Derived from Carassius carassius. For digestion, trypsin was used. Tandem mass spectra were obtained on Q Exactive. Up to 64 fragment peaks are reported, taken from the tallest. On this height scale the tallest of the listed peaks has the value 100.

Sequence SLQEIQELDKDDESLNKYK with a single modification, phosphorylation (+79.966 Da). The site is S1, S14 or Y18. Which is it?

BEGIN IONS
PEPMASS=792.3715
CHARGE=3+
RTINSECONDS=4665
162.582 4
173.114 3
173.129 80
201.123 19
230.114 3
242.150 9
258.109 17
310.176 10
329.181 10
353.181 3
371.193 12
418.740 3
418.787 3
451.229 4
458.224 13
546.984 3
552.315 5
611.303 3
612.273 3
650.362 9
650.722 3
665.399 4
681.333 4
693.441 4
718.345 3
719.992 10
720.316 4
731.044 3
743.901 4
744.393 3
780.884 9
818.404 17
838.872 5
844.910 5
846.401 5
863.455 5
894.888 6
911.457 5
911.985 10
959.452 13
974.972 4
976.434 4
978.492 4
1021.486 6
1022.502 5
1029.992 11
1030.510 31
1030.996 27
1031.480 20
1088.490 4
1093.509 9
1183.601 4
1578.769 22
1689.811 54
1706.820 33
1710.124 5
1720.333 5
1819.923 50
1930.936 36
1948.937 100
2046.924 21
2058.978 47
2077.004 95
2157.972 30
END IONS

Compatible with y2 at 310.176, y4 at 552.315 and y5 at 665.399: S14. Not compatible: Y18. Placement on S14 fits b2 at 201.123, b4 at 458.224 and y16 at 2046.924; placement on S1 does not. Site: S14. Peptide: SLQEIQELDKDDES[Phospho]LNKYK.

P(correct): 99%
Peak assignments: 310.176 (y2); 552.315 (y4); 665.399 (y5); 838.872 (y13++); 959.452 (y15++); 2046.924 (y16); 201.123 (b2); 329.181 (b3); 458.224 (b4); 863.455 (y7-H3PO4); 978.492 (y8-H3PO4); 1093.509 (y9-H3PO4); 611.303 (y10-H3PO4++); 1578.769 (y13-H3PO4); 1706.820 (y14-H3PO4); 1819.923 (y15-H3PO4); 1948.937 (y16-H3PO4); 974.972 (y16-H3PO4++); 2077.004 (y17-H3PO4); 2157.972 (y17-NH3); 173.129 (a2); 230.114 (internal QE-CO); 242.150 (internal LQ); 258.109 (internal QE); 353.181 (internal LQE-H2O); 371.193 (internal LQE)